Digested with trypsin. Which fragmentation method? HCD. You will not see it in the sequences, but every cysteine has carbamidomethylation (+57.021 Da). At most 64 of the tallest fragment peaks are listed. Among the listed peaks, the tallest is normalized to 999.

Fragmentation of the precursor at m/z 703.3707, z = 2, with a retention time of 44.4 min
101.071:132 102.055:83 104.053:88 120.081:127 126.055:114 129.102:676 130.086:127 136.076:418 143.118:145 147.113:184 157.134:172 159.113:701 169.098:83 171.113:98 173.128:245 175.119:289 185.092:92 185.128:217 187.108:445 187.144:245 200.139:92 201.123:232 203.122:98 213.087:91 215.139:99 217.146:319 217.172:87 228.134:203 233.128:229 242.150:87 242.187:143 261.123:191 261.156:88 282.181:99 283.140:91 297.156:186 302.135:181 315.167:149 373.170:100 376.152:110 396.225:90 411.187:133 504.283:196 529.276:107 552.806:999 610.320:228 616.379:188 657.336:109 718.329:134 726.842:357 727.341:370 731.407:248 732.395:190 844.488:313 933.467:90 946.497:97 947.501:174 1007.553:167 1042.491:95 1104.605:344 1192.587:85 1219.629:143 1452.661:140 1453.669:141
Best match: SVDPYLDKEALR, probability 0.99
Chemical formula: C62H100N16O21
Calculated monoisotopic mass: 1404.7249 Da
Backbone bonds with an ion: 7 of 11
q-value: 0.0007
Peak annotations: 102.055 (Imm-E), 136.076 (Imm-Y), 159.113 (a2), 169.098 (b2-H2O), 175.119 (y1), 187.108 (b2), 302.135 (b3), 373.170 (DKE internal), 376.152 (DPY internal), 504.283 (y8 2+), 552.806 (y9 2+), 610.320 (y10 2+), 616.379 (y5), 731.407 (y6), 844.488 (y7), 1007.553 (y8), 1104.605 (y9), 1219.629 (y10)